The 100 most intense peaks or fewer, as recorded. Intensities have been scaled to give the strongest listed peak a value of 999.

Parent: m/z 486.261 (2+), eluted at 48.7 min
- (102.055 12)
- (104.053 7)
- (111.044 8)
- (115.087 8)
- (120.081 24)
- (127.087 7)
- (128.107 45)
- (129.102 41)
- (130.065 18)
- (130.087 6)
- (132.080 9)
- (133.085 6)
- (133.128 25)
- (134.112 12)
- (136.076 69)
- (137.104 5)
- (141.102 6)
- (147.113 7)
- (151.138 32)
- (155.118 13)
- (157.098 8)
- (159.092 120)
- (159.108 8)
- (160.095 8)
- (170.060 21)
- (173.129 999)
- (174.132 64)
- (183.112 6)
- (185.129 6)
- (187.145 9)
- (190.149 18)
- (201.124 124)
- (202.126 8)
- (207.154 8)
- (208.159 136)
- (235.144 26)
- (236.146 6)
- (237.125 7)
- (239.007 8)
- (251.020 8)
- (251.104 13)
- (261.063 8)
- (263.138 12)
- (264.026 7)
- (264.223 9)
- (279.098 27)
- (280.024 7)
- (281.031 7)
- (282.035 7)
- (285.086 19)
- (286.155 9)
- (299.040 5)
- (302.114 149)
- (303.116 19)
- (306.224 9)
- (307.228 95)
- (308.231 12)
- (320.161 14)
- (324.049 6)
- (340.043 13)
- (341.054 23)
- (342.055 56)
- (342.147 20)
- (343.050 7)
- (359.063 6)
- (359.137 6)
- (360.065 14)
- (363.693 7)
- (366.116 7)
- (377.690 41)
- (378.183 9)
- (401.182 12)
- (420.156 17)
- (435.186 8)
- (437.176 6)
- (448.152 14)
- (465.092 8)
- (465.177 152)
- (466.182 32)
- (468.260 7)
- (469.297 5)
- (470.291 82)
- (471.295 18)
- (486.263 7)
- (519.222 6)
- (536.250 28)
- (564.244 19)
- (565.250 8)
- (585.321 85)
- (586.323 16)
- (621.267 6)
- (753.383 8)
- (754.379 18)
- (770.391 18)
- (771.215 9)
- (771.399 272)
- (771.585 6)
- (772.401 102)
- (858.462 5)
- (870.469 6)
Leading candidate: TVWDYVGK[+4.0251] [99%]
Chemical formula: C46H62[2H]4N10O13; Calculated monoisotopic mass: 970.5062 Da; Backbone bonds with an ion: 7 of 7; Protein's organism: Homo sapiens; Precursor neutral mass: 970.507 Da
Assignments:
y(1)	151.138
y(2)	208.159
y(3)	307.228
y(4)	470.291
y(5)	585.321
y(6)	771.399
y(7)	870.469
b(2)	201.124
y(1)-H2O	133.128
y(1)-NH3	134.112
y(2)-H2O	190.149
y(6)-H2O	753.383
y(6)-NH3	754.379
y(6)-NH3++	377.690
b(2)-H2O	183.112
a(2)	173.129
parent++	486.263
internal VG-CO	129.102
internal VG	157.098
internal YV-CO	235.144
internal DY-CO	251.104
internal YV	263.138
internal DY	279.098
internal VW	286.155
internal WD	302.114
internal YVG	320.161
internal VWD	401.182
internal DYVG	435.186
internal WDY	465.177
internal VWDY	564.244
Y immonium	136.076
W immonium	159.092
W immonium iso1	160.095
a(2) iso1	174.132
b(2) iso1	202.126
internal YV-CO iso1	236.146
internal WD iso1	303.116
y(3) iso1	308.231
internal WDY iso1	466.182
y(4) iso1	471.295
internal VWDY iso1	565.250
y(5) iso1	586.323
y(6) iso1	772.401

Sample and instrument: The sample material stems from Homo sapiens. Experimental condition: strain: HAP1; material: cells; dose: 5 µM; time: 4 hours; extract: diGly (ubiquitin remnant) peptide enrichment. The proteins were cleaved with trypsin. Which instrument and fragmentation? Q Exactive Plus and HCD.